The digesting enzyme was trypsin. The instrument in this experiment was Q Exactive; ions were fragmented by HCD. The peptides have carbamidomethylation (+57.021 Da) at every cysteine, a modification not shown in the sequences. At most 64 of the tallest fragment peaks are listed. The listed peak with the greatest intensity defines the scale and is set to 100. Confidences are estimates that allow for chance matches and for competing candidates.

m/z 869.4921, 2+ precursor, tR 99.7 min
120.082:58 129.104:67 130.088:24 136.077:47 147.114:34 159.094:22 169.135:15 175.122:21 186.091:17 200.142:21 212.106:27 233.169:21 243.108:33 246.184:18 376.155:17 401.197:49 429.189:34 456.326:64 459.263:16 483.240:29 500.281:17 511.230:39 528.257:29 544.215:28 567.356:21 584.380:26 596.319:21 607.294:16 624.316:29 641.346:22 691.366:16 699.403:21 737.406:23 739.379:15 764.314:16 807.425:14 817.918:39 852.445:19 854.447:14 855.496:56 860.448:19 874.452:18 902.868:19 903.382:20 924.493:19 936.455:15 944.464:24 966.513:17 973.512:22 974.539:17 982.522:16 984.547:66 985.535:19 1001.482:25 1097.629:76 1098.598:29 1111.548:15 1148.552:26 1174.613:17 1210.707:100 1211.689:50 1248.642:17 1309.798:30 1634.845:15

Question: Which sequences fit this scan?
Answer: AGNWVLIEGVDQPIVK
ID confidence: 99%

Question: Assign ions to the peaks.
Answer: y1+ at 147.114, y2+ at 246.184, y4+ at 456.326, y5+ at 584.380, y6+ at 699.403, y8+ at 855.496, y9+ at 984.547, y10+ at 1097.629, y11+ at 1210.707, y12+ at 1309.798, b3+ at 243.108, b4+ at 429.189, b5+ at 528.257, b6+ at 641.346, y1-H2O+ at 129.104, y1-NH3+ at 130.088, y5-NH3+ at 567.356, y9-H2O+ at 966.513, b5-NH3+ at 511.230, b6-NH3+ at 624.316, b7-NH3+ at 737.406, a4+ at 401.197, W immonium at 159.094

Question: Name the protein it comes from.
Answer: 116 kDa U5 small nuclear ribonucleoprotein component (EFTUD2, Q15029), residues 546 to 561.